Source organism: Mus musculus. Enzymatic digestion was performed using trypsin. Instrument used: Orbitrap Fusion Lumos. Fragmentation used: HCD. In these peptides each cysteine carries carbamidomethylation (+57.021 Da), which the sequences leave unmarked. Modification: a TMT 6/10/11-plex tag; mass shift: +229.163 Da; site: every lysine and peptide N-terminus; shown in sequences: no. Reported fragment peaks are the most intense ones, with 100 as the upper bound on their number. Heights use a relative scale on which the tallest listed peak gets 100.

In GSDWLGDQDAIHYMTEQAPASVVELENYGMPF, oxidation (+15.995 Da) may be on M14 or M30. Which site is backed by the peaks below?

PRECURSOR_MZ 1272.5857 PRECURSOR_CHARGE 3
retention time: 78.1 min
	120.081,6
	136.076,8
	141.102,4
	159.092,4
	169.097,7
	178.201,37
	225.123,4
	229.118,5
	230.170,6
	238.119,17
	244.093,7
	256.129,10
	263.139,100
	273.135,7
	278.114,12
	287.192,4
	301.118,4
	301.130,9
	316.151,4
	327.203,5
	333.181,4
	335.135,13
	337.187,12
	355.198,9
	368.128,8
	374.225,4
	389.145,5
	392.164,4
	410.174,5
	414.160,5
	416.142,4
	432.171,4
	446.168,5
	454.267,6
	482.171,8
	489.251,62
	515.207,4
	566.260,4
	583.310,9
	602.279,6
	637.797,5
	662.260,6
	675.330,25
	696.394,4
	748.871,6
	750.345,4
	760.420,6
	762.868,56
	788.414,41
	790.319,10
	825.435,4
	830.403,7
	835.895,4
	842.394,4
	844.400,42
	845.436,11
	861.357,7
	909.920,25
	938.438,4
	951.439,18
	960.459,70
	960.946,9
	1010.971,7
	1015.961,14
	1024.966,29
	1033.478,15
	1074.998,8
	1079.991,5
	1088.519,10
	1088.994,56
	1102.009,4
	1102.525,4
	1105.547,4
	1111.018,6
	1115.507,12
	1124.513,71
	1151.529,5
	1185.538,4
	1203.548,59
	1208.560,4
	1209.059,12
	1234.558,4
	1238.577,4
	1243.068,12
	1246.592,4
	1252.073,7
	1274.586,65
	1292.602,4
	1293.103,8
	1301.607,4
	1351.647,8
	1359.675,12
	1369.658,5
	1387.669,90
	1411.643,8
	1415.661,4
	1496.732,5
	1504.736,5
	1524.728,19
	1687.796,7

M30 carries the modification: GSDWLGDQDAIHYMTEQAPASVVELENYGM(+15.99)PF. ion(s): b_16(2+) at 1024.966, b_17(2+) at 1088.994 and b_18(2+) at 1124.513 | fits: M30 | does not fit: M14.

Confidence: 99%
Ion assignments: 263.139 y_2; 410.174 y_3; 287.192 b_1; 374.225 b_2; 489.251 b_3; 675.330 b_4; 788.414 b_5; 845.436 b_6; 960.459 b_7; 1088.519 b_8; 1203.548 b_9; 1274.586 b_10; 1387.669 b_11; 1524.728 b_12; 762.868 b_12(2+); 1687.796 b_13; 844.400 b_13(2+); 909.920 b_14(2+); 1024.966 b_16(2+); 1088.994 b_17(2+); 1124.513 b_18(2+); 1208.560 b_20(2+); 1252.073 b_21(2+); 1301.607 b_22(2+); 1415.661 b_24(2+); 392.164 y_3-18; 566.260 y_5-64; 1504.736 y_14-64; 1185.538 b_9-18; 1369.658 b_11-18; 951.439 b_15-18(2+); 1015.961 b_16-18(2+); 1079.991 b_17-18(2+); 1115.507 b_18-18(2+); 1243.068 b_21-18(2+); 1292.602 b_22-18(2+); 1293.103 b_22-17(2+); 760.420 a_5; 1246.592 a_10; 1359.675 a_11; 1496.732 a_12; 141.102 internal AP-28; 169.097 internal AP; 229.118 internal VE; 238.119 internal PAS-18; 244.093 internal DQ; 256.129 internal PAS; 273.135 internal HY-28; 278.114 internal NY; 301.130 internal HY; 335.135 internal NYG; 355.198 internal PASV; 368.128 internal YGM(+15.99); 389.145 internal SDW; 416.142 internal GDQD; 432.171 internal HYM; 454.267 internal PASVV; 482.171 internal NYGM(+15.99); 583.310 internal PASVVE; 120.081 immonium F; 136.076 immonium Y; 159.092 immonium W; 230.170 cleaved tag